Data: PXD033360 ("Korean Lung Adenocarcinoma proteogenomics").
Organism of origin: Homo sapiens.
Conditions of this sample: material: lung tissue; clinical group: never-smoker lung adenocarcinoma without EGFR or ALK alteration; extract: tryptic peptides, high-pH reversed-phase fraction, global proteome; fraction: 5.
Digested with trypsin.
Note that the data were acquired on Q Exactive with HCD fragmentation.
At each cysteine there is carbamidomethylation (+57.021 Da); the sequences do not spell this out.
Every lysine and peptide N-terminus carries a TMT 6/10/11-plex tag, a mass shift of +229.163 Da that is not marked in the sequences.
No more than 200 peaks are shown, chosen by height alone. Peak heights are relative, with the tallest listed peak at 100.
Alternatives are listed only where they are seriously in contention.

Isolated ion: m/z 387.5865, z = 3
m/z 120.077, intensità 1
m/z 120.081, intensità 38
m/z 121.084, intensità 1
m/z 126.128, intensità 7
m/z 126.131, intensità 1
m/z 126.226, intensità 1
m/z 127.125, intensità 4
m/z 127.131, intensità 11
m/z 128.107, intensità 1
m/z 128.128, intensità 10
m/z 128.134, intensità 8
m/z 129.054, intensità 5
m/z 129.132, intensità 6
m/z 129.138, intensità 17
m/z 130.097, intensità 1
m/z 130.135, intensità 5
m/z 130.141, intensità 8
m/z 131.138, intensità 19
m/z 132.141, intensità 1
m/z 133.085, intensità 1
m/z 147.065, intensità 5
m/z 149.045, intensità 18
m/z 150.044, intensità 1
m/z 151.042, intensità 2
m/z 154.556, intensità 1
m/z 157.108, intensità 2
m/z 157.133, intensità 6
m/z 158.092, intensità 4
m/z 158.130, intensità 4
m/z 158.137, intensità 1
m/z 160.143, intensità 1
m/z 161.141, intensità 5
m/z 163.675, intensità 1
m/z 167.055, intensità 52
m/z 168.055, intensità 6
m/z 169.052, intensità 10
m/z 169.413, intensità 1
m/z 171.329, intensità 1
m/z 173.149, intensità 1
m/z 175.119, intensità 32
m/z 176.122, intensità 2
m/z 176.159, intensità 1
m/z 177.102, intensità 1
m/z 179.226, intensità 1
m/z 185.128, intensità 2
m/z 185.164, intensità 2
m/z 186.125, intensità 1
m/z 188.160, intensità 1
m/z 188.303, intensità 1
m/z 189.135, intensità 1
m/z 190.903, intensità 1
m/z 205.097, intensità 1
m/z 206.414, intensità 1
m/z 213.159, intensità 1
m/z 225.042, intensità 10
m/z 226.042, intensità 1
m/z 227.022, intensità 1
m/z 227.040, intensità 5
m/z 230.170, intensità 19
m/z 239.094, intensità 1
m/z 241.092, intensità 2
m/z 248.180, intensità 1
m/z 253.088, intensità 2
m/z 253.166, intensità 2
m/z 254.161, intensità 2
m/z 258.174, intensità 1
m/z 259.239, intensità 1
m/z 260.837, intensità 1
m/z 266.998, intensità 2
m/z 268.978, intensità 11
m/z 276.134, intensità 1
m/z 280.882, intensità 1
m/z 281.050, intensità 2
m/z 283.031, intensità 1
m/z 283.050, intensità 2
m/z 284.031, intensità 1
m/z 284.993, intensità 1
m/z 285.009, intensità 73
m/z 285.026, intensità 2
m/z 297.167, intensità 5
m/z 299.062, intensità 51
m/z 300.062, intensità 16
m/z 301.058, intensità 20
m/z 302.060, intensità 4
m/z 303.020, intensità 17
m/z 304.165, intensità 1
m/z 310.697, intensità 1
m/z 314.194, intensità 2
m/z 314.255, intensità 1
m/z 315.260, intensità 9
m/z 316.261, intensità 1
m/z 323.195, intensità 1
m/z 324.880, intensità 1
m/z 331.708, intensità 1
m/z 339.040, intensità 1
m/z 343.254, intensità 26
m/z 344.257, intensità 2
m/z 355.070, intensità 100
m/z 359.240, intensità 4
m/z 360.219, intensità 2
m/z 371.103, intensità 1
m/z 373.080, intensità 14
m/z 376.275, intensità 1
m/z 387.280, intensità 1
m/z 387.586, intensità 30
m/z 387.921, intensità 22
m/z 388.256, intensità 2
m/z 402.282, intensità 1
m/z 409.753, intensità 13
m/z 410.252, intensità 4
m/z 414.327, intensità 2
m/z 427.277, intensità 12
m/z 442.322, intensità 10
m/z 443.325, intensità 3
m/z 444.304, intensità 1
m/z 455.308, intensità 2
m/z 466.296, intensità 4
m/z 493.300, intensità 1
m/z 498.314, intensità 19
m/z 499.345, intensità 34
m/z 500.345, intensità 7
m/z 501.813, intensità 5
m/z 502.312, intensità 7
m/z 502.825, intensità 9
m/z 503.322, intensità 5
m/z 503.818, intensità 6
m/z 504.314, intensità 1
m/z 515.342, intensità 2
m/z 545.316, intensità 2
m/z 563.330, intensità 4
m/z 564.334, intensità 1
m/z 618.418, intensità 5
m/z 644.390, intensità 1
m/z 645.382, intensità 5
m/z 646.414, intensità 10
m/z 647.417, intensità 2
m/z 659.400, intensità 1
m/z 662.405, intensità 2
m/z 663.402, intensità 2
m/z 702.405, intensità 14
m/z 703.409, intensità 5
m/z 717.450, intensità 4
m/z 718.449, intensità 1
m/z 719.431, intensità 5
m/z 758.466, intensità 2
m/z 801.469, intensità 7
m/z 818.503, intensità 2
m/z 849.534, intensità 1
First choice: LVGFALRR
Confidence: confident
Precursor error: -1.4 ppm | Share of listed intensity explained: 46% | Bond coverage: 6 of 7 | Species: Homo sapiens | Residues the ladder does not order: L6-R7
Ions assigned:
- y(1), 175.119
- y(3), 444.304
- y(4), 515.342
- y(4)++, 258.174
- y(5), 662.405
- y(5)++, 331.708
- y(6), 719.431
- y(6)++, 360.219
- y(7), 818.503
- y(7)++, 409.753
- b(1), 343.254
- b(2), 442.322
- b(3), 499.345
- b(4), 646.414
- b(5), 717.450
- y(1)-H2O, 157.108
- y(1)-NH3, 158.092
- y(2)-NH3, 314.194
- y(3)-NH3, 427.277
- y(4)-NH3, 498.314
- y(5)-NH3, 645.382
- y(5)-NH3++, 323.195
- y(6)-NH3, 702.405
- y(7)-NH3, 801.469
- a(1), 315.260
- a(2), 414.327
- a(4), 618.418
- prec+++, 387.586
- internal-GFA, 276.134
- internal-VGF, 304.165
- imm F, 120.081
- cleaved tag, 230.170
- reporter, 126.128
- reporter, 126.131
- reporter, 127.125
- reporter, 127.131
- reporter, 128.128
- reporter, 128.134
- reporter, 129.132
- reporter, 129.138
- reporter, 130.135
- reporter, 130.141
- reporter, 131.138
- imm F isotope, 121.084
- reporter isotope, 132.141
- y(1) isotope, 176.122
- a(1) isotope, 316.261
- b(1) isotope, 344.257
- prec+++ isotope, 387.921
- prec+++ 2nd isotope, 388.256
- y(7)++ isotope, 410.252
- b(2) isotope, 443.325
- b(3) isotope, 500.345
- b(4) isotope, 647.417
- y(5) isotope, 663.402
- y(6)-NH3 isotope, 703.409
- b(5) isotope, 718.449